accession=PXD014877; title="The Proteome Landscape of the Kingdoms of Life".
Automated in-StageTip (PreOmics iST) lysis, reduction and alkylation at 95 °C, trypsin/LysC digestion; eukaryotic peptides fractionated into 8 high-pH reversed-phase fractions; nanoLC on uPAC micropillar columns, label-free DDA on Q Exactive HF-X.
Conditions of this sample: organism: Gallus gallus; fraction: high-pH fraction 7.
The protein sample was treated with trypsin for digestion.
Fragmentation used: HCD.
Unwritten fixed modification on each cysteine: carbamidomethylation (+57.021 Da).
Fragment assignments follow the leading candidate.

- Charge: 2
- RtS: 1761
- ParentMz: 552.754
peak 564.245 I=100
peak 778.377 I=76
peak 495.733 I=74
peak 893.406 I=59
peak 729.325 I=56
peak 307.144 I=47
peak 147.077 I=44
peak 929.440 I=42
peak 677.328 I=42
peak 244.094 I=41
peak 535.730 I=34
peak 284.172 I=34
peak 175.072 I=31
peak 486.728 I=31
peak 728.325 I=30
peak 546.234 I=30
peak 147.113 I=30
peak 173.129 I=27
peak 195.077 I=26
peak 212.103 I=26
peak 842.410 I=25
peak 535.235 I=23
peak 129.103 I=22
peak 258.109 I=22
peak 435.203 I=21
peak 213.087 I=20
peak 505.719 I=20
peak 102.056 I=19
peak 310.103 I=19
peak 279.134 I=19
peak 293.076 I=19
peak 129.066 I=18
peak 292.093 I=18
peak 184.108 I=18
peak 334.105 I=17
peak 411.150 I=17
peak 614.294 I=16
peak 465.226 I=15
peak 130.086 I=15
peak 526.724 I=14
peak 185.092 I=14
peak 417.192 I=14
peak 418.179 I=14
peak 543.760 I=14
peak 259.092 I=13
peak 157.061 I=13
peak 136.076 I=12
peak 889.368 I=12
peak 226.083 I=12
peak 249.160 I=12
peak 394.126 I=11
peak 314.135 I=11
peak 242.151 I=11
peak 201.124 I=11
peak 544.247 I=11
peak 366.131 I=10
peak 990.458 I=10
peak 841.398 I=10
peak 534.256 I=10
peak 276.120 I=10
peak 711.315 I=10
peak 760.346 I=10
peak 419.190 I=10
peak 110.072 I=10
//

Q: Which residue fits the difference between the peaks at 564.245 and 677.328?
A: Spacing 113.083 -> leucine or isoleucine (L/I), residue mass 113.084.

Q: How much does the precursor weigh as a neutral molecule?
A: From (m/z − 1.00728) × 2 we get 1103.493 Da.

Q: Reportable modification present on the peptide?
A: None to report.

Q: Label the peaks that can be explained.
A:
147.113: y1
307.144: y2
435.203: y3
564.245: y4
677.328: y5
778.377: y6
893.406: y7
990.458: y8
495.733: y8^2+
212.103: b2
129.103: y1-H2O
130.086: y1-NH3
417.192: y3-H2O
418.179: y3-NH3
546.234: y4-H2O
486.728: y8-H2O^2+
195.077: b2-NH3
310.103: b3-NH3
411.150: b4-NH3
184.108: a2
185.092: internal-PD-CO
213.087: internal-PD
258.109: internal-EQ
314.135: internal-PDT
102.056: imm E

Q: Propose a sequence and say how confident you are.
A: NPDTIEQCK
ID confidence: firm

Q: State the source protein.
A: Endoplasmic reticulum-Golgi intermediate compartment protein (ERGIC3, R4GJ83, Gallus gallus), residues 175 to 183.

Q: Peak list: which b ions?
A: b2.